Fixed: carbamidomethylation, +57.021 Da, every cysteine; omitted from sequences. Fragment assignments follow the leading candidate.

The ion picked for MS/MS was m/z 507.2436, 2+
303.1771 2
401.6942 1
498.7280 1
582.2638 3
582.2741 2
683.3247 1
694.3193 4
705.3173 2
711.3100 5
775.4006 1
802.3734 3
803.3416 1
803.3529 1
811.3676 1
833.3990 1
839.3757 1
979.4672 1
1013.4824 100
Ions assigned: 303.1771 [y2], 694.3193 [y5], 582.2638 [b4], 711.3100 [b5], 839.3757 [b6], 833.3990 [y6-NH3], 498.7280 [p-NH3^2], 1013.4824 [p]
Suggested sequence: YRFDEQR (90%)
PTMs: none
Calculated monoisotopic mass: 1012.4726 Da
Error: +0.0 ppm
Explained intensity: 88%
Backbone bonds with an ion: 4 of 6

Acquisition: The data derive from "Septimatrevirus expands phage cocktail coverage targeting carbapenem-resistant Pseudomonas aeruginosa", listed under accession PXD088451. Digested with trypsin. The mass spectrometer was timsTOF HT.